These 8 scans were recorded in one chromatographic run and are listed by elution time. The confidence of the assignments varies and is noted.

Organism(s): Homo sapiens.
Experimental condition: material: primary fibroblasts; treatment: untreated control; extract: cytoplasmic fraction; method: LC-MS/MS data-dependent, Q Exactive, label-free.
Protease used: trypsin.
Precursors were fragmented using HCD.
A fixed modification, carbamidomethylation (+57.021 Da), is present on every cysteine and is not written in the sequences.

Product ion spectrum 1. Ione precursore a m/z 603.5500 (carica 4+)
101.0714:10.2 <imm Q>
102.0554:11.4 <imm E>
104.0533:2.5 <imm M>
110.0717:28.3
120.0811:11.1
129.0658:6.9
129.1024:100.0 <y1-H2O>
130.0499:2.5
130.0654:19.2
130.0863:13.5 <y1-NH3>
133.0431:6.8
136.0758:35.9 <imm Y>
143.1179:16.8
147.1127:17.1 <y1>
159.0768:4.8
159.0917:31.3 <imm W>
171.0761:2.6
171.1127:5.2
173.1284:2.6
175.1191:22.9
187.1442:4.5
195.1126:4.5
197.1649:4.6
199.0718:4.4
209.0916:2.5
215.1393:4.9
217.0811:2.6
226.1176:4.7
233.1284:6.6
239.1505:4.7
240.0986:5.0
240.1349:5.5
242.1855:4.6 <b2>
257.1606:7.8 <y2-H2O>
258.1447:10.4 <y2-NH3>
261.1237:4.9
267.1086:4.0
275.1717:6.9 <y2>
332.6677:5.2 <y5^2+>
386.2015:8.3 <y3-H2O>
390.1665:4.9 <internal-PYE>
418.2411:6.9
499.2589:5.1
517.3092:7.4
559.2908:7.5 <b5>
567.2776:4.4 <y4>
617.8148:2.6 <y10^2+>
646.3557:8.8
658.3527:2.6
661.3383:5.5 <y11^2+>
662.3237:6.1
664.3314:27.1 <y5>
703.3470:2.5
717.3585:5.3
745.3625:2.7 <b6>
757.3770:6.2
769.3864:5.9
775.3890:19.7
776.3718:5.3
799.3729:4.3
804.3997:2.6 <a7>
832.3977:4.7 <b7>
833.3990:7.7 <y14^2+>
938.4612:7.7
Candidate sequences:
1. KLGEMWSEQSAKDKQPYEQK with an M+1 precursor 0.90
Molecular formula: C105H164N28O35S | Organism: Homo sapiens | Order not fixed by the main ion series: K1-L2, G3-M5, E8-Q9, A11-Q15, Y17-E18

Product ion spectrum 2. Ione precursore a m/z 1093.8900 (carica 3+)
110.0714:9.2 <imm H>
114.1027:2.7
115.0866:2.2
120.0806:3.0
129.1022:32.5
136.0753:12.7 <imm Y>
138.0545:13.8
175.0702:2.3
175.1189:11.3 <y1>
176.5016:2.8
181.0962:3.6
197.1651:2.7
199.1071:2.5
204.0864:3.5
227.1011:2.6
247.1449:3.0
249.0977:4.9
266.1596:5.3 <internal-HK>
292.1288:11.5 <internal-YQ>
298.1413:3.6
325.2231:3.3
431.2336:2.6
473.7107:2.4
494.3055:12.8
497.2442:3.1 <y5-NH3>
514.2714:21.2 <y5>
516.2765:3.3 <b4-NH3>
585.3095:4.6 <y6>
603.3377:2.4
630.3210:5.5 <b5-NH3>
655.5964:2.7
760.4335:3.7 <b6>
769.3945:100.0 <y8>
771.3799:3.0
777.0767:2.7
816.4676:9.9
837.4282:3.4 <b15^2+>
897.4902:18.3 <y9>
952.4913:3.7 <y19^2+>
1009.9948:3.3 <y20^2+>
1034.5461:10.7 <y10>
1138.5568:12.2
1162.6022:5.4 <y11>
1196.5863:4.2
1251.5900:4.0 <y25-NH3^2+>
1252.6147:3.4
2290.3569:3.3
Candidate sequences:
1. KIYQNIQDGSLDLNAAESGVQHKPSAPQGGR with an M+1 precursor 0.90
Molecular formula: C139H224N44O48 | Organism: Homo sapiens | Order not fixed by the main ion series: K1-I6, Q7-L11, L13-A15, A16-V20, P24-S25, P27-G30

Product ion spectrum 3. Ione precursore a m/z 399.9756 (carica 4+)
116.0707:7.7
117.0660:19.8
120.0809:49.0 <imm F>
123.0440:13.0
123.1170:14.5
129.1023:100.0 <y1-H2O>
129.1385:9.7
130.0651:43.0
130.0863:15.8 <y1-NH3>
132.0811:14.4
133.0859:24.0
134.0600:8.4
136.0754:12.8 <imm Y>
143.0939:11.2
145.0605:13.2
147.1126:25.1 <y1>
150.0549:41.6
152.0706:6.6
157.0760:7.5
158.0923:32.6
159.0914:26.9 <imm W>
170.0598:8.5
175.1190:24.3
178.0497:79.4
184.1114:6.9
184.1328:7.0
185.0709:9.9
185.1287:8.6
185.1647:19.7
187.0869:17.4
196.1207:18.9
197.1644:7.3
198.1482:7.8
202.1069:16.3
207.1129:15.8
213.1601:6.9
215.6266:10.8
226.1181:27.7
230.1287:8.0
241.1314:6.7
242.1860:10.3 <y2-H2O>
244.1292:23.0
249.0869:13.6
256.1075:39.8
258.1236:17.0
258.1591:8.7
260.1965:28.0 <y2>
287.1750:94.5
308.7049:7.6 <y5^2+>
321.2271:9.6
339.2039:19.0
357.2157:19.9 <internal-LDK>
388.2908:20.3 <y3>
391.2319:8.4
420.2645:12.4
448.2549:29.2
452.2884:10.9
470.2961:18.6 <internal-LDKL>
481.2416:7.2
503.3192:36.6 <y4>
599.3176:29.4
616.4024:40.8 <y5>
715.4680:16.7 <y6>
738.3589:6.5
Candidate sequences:
1. (+42.01)-GSFKYAWVLDKLK 0.99
Molecular formula: C78H117N17O19 | Order not fixed by the main ion series: G1-W7

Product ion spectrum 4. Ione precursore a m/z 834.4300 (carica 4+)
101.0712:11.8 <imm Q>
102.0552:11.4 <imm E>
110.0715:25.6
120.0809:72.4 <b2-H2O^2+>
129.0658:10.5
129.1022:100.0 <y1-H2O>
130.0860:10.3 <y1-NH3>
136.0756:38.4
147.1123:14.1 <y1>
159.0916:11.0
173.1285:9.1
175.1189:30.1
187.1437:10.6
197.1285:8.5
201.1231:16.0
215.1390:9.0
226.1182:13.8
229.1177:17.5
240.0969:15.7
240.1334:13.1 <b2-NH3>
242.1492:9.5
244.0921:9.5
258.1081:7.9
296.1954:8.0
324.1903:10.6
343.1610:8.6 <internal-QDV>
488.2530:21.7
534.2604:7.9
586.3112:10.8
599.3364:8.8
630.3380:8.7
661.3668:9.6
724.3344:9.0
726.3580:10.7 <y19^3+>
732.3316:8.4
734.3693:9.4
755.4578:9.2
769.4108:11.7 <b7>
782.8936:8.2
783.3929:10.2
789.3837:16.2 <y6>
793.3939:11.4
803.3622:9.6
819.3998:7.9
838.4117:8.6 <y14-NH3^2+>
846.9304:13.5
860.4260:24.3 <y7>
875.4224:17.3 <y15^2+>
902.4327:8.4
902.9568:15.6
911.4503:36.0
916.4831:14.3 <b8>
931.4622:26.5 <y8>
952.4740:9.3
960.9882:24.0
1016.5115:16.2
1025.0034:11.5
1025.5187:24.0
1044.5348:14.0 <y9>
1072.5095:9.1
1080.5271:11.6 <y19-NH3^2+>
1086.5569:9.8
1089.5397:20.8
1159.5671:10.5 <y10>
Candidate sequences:
1. KQQDVLGFLEAN(+0.98)KIGFEEKDIAANEENRK 0.75
2. KQQDVLGFLEANKIGFEEKDIAANEENRK with an M+1 precursor 0.15
A deamidated peptide is hard to tell from a heavier isotope of the unmodified one.
Organism: Homo sapiens

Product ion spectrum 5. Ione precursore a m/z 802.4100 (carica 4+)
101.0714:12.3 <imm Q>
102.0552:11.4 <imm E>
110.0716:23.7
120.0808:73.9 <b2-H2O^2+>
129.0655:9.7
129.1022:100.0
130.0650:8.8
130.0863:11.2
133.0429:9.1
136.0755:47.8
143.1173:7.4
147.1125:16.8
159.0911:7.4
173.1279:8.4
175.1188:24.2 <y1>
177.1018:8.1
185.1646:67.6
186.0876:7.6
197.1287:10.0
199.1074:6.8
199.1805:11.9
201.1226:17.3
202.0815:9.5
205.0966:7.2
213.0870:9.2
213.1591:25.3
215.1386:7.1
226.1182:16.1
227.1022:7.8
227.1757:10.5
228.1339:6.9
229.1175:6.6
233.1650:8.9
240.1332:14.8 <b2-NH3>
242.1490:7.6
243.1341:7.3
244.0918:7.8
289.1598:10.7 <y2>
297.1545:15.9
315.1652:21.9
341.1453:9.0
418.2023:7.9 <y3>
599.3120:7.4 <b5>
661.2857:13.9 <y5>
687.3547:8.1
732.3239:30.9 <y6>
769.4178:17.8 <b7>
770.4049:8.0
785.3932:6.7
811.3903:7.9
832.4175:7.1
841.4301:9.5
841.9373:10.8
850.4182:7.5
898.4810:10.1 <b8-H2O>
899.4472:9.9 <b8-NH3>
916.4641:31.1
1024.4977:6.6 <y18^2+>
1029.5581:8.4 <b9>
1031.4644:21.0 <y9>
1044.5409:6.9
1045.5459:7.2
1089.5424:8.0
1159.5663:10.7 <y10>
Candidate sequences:
1. KQQDVLGFLEANKIGFEEKDIAANEENR with an M+1 precursor 0.90
Molecular formula: C139H221N39O48 | Organism: Homo sapiens | Order not fixed by the main ion series: K1-V5, L6-G7, F8-L9, A11-E18, D20-A22, N24-E25

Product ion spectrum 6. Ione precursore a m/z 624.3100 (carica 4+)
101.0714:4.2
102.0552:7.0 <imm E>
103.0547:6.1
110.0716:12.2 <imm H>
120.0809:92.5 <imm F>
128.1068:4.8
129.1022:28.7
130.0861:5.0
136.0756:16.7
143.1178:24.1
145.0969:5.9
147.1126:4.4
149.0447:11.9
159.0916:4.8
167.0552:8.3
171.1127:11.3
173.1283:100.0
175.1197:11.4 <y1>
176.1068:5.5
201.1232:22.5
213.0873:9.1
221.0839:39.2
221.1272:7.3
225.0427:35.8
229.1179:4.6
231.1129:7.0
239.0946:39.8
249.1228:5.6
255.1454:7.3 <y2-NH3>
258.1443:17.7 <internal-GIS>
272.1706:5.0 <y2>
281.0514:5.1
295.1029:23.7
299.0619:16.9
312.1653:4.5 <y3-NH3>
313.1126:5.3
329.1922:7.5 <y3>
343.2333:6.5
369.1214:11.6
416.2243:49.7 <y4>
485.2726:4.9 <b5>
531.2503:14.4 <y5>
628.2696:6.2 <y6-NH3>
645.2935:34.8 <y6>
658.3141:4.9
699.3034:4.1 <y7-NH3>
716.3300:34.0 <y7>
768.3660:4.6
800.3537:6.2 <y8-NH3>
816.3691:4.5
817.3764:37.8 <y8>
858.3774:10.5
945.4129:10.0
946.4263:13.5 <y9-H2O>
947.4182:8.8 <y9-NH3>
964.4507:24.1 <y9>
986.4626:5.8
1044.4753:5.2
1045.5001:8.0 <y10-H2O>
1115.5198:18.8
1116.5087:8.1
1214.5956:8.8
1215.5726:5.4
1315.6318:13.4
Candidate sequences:
1. (+43.01)-ALGISPFHEHAEVVFTANDSGPR 0.90
Molecular formula: C110H164N32O35 | Organism: Homo sapiens | Order not fixed by the main ion series: A1-S5, P6-V14

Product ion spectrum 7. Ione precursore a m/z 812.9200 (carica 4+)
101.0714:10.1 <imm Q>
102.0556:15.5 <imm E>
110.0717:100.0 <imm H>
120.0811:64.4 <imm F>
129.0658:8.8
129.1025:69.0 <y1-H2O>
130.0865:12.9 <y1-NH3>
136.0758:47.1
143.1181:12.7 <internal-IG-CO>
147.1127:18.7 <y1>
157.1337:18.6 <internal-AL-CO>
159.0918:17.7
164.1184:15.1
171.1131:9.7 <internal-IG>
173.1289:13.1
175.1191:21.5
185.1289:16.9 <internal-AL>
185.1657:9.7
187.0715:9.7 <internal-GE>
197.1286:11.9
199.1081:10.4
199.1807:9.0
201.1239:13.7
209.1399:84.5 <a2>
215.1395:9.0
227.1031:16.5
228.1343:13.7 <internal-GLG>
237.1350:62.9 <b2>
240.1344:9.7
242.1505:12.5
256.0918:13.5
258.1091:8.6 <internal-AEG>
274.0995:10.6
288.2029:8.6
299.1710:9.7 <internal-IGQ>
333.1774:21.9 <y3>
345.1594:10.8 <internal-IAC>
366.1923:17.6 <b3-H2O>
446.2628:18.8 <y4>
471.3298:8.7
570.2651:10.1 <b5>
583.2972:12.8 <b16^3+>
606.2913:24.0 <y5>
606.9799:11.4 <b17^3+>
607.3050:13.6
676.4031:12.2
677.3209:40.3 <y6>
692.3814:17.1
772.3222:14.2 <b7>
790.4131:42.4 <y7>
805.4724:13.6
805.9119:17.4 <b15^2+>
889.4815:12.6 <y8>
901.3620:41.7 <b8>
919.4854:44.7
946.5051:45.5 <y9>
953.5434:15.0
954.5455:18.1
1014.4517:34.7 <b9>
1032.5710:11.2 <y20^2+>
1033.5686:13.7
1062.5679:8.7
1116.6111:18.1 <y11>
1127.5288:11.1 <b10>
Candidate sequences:
1. HVFGESDELIGQKVAHALAEGLGVIACIGEK with an M+1 precursor 0.75
2. HVFGESDELIGQ(+0.98)KVAHALAEGLGVIACIGEK 0.10
A deamidated peptide is hard to tell from a heavier isotope of the unmodified one.
Organism: Homo sapiens

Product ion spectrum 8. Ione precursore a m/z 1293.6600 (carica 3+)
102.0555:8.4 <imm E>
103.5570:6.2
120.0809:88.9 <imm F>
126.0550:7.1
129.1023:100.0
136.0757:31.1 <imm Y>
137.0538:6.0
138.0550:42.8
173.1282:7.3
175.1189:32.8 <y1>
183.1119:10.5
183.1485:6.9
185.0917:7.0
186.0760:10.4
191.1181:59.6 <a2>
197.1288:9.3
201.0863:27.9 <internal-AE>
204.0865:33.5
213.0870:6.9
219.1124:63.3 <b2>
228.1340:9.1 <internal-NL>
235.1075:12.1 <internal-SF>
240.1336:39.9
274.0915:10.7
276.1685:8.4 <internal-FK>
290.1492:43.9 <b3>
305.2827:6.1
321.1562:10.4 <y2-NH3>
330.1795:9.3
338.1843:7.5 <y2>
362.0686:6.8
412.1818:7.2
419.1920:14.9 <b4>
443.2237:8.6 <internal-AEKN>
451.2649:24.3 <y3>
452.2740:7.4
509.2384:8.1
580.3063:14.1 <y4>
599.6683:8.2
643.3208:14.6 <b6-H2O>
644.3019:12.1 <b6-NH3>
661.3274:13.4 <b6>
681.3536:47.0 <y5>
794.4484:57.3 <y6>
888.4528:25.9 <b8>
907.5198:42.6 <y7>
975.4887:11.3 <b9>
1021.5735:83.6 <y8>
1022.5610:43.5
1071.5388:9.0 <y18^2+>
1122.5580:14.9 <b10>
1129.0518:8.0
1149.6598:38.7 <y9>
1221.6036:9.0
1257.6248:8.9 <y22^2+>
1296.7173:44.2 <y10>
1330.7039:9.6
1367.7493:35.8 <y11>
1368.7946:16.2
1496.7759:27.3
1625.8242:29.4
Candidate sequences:
1. AFAEKNNLSFIETSALDSTNVEEAFKNILTEIYR with an M+1 precursor 0.90
Molecular formula: C173H269N43O58 | Organism: Homo sapiens | Order not fixed by the main ion series: A1-F2, K5-N6, N7-L8, I11-E12, T13-L16, D17-E23